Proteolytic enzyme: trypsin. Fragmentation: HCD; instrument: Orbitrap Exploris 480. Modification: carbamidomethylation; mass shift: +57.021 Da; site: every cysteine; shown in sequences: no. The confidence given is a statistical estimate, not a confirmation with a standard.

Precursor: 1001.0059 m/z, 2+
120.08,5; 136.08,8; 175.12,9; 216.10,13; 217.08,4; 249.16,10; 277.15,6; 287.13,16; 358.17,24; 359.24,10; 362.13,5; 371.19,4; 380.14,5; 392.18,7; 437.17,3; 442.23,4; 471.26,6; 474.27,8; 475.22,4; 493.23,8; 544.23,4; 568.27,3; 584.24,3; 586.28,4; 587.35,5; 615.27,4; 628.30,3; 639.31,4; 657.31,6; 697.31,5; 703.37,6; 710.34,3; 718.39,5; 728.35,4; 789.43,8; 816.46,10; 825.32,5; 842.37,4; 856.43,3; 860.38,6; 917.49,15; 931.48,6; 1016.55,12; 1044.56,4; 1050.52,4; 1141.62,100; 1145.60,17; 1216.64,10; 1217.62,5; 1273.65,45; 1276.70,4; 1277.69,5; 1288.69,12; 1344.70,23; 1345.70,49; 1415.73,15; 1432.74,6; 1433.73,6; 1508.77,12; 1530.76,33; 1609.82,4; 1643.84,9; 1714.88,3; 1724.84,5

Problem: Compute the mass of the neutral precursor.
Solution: With 1.00728 as the proton mass, (m/z − 1.00728) × 2 = 1999.997 Da.

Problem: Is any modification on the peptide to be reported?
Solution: No modifications to list.

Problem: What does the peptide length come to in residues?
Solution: Peptide length = 20 residues.

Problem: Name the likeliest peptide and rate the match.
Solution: SQAAIDAAGAEVQAMIDAIR
Est. probability: 0.99

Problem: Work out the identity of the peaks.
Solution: 175.12 y1; 359.24 y3; 474.27 y4; 587.35 y5; 718.39 y6; 789.43 y7; 917.49 y8; 1016.55 y9; 1145.60 y10; 1216.64 y11; 1273.65 y12; 1344.70 y13; 1415.73 y14; 1530.76 y15; 1643.84 y16; 1714.88 y17; 216.10 b2; 287.13 b3; 358.17 b4; 471.26 b5; 586.28 b6; 728.35 b8; 568.27 b6-18; 639.31 b7-18; 710.34 b8-18; 371.19 int(AAID)

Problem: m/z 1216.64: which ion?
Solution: m/z 1216.64, ion y11, the last 11 residues (AEVQAMIDAIR), charge 1+.

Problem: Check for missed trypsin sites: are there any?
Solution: Count: 0.

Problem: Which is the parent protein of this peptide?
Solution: Molybdenum cofactor biosynthesis protein (RL1950, Q1MHW7, Rhizobium johnstonii), residues 226 to 245; it is shared, with other genes numbering 8.